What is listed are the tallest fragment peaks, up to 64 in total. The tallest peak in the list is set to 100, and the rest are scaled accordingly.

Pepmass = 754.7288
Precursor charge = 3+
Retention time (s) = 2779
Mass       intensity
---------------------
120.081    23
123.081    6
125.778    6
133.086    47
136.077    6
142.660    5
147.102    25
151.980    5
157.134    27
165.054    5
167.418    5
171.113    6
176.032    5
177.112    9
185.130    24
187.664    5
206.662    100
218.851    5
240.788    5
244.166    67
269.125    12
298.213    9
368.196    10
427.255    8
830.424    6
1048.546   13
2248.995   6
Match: AIIEYGTPGNVVAFGLETADPK (strong)
Modified residues: none | Elemental formula: C103H160N24O33 | Share of listed intensity explained: 44% | Protein match: Oxidative cyclase (PF0041, Q8U4N9)
Peaks accounted for: imm F 120.08, imm Y 136.08, a2 157.13, int(VA) 171.11, b2 185.13, y2 244.17, int(PGN) 269.13, b3 298.21, int(PGNV) 368.20, b4 427.26, y8 830.42

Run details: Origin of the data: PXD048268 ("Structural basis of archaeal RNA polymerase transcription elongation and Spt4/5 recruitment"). The sample is from Pyrococcus furiosus. Recorded for this sample: material: His-tag affinity eluate from cell lysate; genotype: His-tagged rpoD (RNA polymerase subunit D); treatment: pulldown bait: His-tagged RNA polymerase; time: 12 hours growth; medium: half-strength SME with yeast extract, peptone, pyruvate; setting: 95 °C, anaerobic. The digestion used trypsin. These spectra were measured on Q Exactive HF.